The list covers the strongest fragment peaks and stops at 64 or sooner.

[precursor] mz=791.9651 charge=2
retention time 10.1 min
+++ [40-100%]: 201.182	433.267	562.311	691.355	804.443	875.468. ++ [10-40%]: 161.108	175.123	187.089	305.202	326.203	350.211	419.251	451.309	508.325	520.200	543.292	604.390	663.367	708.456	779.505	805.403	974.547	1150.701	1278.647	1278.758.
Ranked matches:
1) (itraq8)-QEEIAVTGK(itraq8) [0.99]
Modifications: an iTRAQ 8-plex tag on the N-terminus and an iTRAQ 8-plex tag on K9; Molecular formula: C55[13C]14H119N17[15N]2O22; Calculated monoisotopic mass: 1581.9187 Da; Protein match: Deubiquitinating protein VCPIP1 (Vcpip1, Q8CF97); Observed mass: 1581.916 Da
Fragment annotation: 433.267 -> b1, 451.309 -> y1, 562.311 -> b2, 663.367 -> a3, 691.355 -> b3, 708.456 -> y4, 779.505 -> y5, 804.443 -> b4, 875.468 -> b5, 974.547 -> b6

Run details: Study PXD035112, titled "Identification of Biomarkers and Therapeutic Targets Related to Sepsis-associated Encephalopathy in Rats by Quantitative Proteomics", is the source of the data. Species sampled: Rattus norvegicus. The sample: strain: Sprague-Dawley; material: whole brain tissue; time: 24 h after surgery; mixed groups: cecal ligation and puncture sepsis and sham surgery. Proteolysis was carried out with trypsin. Acquisition was done on TripleTOF 5600.